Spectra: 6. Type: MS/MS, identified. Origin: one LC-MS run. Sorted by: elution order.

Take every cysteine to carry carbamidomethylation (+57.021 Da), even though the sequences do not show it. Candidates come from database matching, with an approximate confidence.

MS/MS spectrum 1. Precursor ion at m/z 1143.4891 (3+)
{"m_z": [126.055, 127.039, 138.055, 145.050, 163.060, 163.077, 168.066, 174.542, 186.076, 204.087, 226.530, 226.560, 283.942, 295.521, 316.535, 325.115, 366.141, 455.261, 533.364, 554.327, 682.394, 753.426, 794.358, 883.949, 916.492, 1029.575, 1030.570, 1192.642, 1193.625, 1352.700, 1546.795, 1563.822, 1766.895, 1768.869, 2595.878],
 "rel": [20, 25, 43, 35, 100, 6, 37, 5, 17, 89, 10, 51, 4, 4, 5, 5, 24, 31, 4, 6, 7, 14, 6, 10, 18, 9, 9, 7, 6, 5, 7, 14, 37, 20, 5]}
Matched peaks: 138.055: ox HexNAc fragment, 168.066: ox HexNAc-2H2O, 186.076: ox HexNAc-H2O, 204.087: ox HexNAc, 366.141: ox HexHexNAc, 455.261: y5+, 554.327: y6+, 682.394: y7+, 753.426: y8+, 883.949: Y1++, 916.492: y9+, 1029.575: y10+, 1030.570: y10+ M+1, 1192.642: y11+, 1563.822: Y0+, 1766.895: Y1+
First choice: VN(+1864.63)GTYLYAQVPGGPK
Reliability: 0.90
Mods: an N-glycan of composition HexNAc2Hex9 on N2 | Calculated monoisotopic mass: 3427.4435 Da | Measured neutral mass: 3427.445 Da

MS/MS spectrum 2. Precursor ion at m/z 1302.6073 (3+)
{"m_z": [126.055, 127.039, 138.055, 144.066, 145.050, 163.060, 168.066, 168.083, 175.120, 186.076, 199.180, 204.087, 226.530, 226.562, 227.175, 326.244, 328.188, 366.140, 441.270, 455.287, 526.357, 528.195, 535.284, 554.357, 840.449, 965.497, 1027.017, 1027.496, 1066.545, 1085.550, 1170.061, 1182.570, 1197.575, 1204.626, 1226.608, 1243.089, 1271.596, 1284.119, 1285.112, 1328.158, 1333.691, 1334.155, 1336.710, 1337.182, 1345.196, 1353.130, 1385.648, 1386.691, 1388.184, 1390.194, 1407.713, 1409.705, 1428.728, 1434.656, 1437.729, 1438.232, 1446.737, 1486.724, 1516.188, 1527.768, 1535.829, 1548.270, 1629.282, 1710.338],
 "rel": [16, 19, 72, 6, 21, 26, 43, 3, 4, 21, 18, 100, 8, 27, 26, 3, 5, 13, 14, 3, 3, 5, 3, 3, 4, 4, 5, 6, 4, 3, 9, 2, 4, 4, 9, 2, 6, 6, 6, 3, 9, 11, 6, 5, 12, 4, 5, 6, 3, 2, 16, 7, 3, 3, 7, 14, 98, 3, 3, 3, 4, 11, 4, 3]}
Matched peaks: 138.055: ox HexNAc fragment, 144.066: ox HexNAc fragment, 168.066: ox HexNAc-2H2O, 175.120: y1+, 186.076: ox HexNAc-H2O, 199.180: a2+, 204.087: ox HexNAc, 227.175: b2+, 326.244: b3+, 328.188: LVD internal, 366.140: ox HexHexNAc, 441.270: b4+, 526.357: a5+, 528.195: ox Hex2HexNAc, 535.284: y5+, 554.357: b5+, 840.449: b8+, 1182.570: y23++, 1204.626: y11+, 1345.196: Y0++, 1446.737: Y1++, 1548.270: Y2++, 1629.282: Y3++, 1710.338: Y4++
First choice: ILVDIGNDGGQSSTKPIMTLN(+1216.42)STTAR
Reliability: 0.90
Mods: an N-glycan of composition HexNAc2Hex5 on N21 | Calculated monoisotopic mass: 3904.7981 Da | Measured neutral mass: 3904.800 Da

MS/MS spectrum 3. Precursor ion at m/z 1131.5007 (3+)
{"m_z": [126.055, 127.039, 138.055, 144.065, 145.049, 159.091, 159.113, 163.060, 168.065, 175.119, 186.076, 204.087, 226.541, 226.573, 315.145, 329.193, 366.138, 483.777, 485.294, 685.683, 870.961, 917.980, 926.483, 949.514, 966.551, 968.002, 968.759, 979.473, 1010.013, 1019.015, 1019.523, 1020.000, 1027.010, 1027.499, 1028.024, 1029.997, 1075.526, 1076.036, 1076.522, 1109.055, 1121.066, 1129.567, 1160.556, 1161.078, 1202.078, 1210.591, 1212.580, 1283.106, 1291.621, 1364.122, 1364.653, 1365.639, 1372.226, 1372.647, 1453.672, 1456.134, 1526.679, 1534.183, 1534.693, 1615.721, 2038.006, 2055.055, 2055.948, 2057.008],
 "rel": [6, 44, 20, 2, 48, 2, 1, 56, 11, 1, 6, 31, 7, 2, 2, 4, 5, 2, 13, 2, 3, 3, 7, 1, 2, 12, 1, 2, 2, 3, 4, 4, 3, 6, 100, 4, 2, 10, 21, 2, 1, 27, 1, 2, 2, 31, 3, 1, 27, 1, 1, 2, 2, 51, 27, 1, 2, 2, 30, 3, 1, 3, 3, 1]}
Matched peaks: 138.055: ox HexNAc fragment, 144.065: ox HexNAc fragment, 159.091: imm. W, 168.065: ox HexNAc-2H2O, 175.119: y1+, 186.076: ox HexNAc-H2O, 204.087: ox HexNAc, 315.145: b2+, 329.193: y3+, 366.138: ox HexHexNAc, 483.777: y9++, 485.294: y4+, 685.683: Y1+++, 926.483: Y0++, 949.514: y9-NH3+, 966.551: y9+, 1028.024: Y1++, 1129.567: Y2++, 1210.591: Y3++, 1291.621: Y4++, 1372.647: Y5++, 2055.055: Y1+
First choice: WQWN(+1540.53)ATVGPLVDRPGR
Reliability: 0.90
Mods: an N-glycan of composition HexNAc2Hex7 on N4 | Calculated monoisotopic mass: 3391.4825 Da | Measured neutral mass: 3391.480 Da

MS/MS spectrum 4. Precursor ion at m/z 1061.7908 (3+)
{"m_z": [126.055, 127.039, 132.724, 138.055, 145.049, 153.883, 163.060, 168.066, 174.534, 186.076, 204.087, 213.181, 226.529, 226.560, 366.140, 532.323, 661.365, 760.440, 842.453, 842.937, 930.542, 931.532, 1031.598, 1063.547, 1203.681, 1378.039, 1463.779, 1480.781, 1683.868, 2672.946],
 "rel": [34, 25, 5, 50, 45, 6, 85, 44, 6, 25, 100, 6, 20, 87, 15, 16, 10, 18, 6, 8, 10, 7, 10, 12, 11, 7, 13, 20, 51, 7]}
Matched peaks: 138.055: ox HexNAc fragment, 168.066: ox HexNAc-2H2O, 186.076: ox HexNAc-H2O, 204.087: ox HexNAc, 366.140: ox HexHexNAc, 532.323: y4+, 661.365: y5+, 760.440: y6+, 930.542: y8+, 1031.598: y9+, 1203.681: y11+, 1480.781: Y0+, 1683.868: Y1+
First choice: YN(+1702.58)ATTGIVEPFIR
Reliability: 0.90
Mods: an N-glycan of composition HexNAc2Hex8 on N2 | Calculated monoisotopic mass: 3182.3535 Da | Measured neutral mass: 3182.351 Da

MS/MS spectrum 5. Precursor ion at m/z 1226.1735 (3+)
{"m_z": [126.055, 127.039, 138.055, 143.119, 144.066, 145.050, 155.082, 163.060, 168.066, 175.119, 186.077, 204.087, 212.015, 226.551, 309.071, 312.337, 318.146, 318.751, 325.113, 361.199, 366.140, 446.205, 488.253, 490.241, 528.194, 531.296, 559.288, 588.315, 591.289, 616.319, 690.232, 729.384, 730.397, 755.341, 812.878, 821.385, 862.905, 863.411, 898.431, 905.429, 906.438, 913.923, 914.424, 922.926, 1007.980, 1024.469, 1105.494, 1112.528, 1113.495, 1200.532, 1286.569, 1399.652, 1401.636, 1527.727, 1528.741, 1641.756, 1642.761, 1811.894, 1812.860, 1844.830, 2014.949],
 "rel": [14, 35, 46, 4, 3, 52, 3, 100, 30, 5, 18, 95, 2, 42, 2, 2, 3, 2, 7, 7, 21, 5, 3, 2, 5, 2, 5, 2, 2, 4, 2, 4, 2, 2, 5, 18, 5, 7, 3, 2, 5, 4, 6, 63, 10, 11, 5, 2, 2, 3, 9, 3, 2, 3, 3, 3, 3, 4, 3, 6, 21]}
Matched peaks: 138.055: ox HexNAc fragment, 143.119: a2+, 144.066: ox HexNAc fragment, 155.082: PG internal, 168.066: ox HexNAc-2H2O, 175.119: y1+, 186.077: ox HexNAc-H2O, 204.087: ox HexNAc, 318.146: PGY internal, 361.199: y2+, 366.140: ox HexHexNAc, 446.205: y7-H2O++, 488.253: b5+, 490.241: y3+, 528.194: ox Hex2HexNAc, 559.288: PGYQL internal, 588.315: a6+, 591.289: y4+, 616.319: b6+, 729.384: b7+, 812.878: y14-NH3++, 821.385: y14++, 906.438: Y0++, 1007.980: Y1++, 1641.756: y14+, 1642.761: y14+ M+1, 1811.894: Y0+, 2014.949: Y1+
First choice: GIPGYQLSSGN(+1864.63)FTEWR
Reliability: 0.90
Mods: an N-glycan of composition HexNAc2Hex9 on N11 | Calculated monoisotopic mass: 3675.4980 Da | Measured neutral mass: 3675.499 Da

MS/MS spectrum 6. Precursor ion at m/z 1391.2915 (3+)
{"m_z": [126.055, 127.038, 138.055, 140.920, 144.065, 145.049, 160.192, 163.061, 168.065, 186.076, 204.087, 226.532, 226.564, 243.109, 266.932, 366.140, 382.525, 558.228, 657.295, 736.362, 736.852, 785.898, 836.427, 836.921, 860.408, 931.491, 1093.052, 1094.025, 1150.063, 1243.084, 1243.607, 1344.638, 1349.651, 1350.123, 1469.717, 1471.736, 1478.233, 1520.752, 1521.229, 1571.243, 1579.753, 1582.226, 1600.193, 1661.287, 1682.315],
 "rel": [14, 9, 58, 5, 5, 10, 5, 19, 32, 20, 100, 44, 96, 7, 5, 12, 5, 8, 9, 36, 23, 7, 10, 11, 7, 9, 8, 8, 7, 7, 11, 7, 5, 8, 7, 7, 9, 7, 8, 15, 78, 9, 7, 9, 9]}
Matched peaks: 138.055: ox HexNAc fragment, 144.065: ox HexNAc fragment, 168.065: ox HexNAc-2H2O, 186.076: ox HexNAc-H2O, 204.087: ox HexNAc, 243.109: b3+, 366.140: ox HexHexNAc, 558.228: b6-NH3+, 657.295: b7-NH3+, 736.362: y13++, 785.898: y14++, 836.427: y15++, 836.921: y15++ M+1, 860.408: b8+, 931.491: y8+, 1471.736: y13+, 1478.233: Y0++, 1579.753: Y1++
First choice: AGNFANVWNPN(+1216.42)VTVPGRDDIVGMMQPR
Reliability: 0.90
Mods: an N-glycan of composition HexNAc2Hex5 on N11 | Calculated monoisotopic mass: 4170.8508 Da | Measured neutral mass: 4170.853 Da

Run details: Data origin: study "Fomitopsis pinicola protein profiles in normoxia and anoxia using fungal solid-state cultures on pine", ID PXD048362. The sample was obtained from Fomitopsis pinicola. The proteins had been digested by trypsin. What were the spectra measured on? Orbitrap Exploris 480.